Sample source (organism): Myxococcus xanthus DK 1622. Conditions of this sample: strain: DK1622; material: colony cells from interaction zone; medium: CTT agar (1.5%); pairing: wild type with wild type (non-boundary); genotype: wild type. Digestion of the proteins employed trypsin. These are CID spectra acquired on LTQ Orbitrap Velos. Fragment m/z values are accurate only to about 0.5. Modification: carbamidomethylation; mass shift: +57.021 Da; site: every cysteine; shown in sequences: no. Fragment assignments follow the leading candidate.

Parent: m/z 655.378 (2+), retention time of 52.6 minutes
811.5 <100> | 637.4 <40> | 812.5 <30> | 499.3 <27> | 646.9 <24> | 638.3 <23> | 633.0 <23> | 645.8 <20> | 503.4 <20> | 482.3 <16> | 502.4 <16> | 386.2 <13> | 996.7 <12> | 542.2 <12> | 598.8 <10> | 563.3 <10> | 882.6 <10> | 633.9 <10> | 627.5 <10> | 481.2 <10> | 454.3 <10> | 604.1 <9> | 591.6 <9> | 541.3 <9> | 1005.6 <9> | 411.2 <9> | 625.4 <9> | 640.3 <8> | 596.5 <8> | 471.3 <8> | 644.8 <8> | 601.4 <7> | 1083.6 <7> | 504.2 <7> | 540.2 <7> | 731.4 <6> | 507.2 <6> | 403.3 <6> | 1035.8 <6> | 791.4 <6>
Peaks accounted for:
- 386.2: y4-NH3+
- 403.3: y4+
- 411.2: b4-NH3+
- 471.3: a5+
- 481.2: b5-H2O+
- 482.3: b5-NH3+
- 499.3: b5+
- 502.4: y5+
- 563.3: y11++
- 601.4: y6+
- 791.4: b8-NH3+
- 811.5: y8+
- 812.5: y8+ isotope
- 882.6: y9+
- 996.7: y10+
- 1035.8: b10+
Sequence: IAENAPLVVQGAK
Conf.: 99%
PTMs: none
Formula: C58H100N16O18
Matched intensity: 48%
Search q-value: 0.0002
Protein match: Enoyl-CoA hydratase/isomerase family protein (MXAN_5841, Q1D045)
Residues: 214-226
Protein's organism: Myxococcus xanthus
Observed mass: 1308.741 Da